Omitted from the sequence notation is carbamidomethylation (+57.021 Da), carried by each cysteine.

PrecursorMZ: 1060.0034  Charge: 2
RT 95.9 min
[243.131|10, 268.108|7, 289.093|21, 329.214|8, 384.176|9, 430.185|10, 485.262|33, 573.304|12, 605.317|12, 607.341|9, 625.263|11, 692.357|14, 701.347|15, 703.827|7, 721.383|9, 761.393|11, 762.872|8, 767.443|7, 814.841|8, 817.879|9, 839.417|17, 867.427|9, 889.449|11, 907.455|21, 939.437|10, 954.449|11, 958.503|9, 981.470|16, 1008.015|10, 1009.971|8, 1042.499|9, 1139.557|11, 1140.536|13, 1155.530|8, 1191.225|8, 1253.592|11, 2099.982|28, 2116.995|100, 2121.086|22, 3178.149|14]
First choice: IEIESFFNGQDFSETLSR
Probability correct: 0.90
Modified residues: none; Mass error: +0.8 ppm; Bonds covered: 7 of 17; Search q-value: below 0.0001; Taxon: Schizosaccharomyces pombe; Stretches of unproven order: I1-E2, I3-E4, S5-F7, N8-Q10, E14-R18
Peak annotations:
* 605.32 = y5
* 692.36 = y6
* 839.42 = y7
* 954.45 = y8
* 1253.59 = y11
* 817.88 = y14^2+
* 243.13 = b2
* 485.26 = b4
* 701.35 = b6-H2O

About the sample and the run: Sample origin: Schizosaccharomyces pombe 927. Recorded for this sample: material: mitochondria; extract: anti-cMyc immunoprecipitate. Proteins were subjected to digestion with trypsin. Instrument used: timsTOF Pro.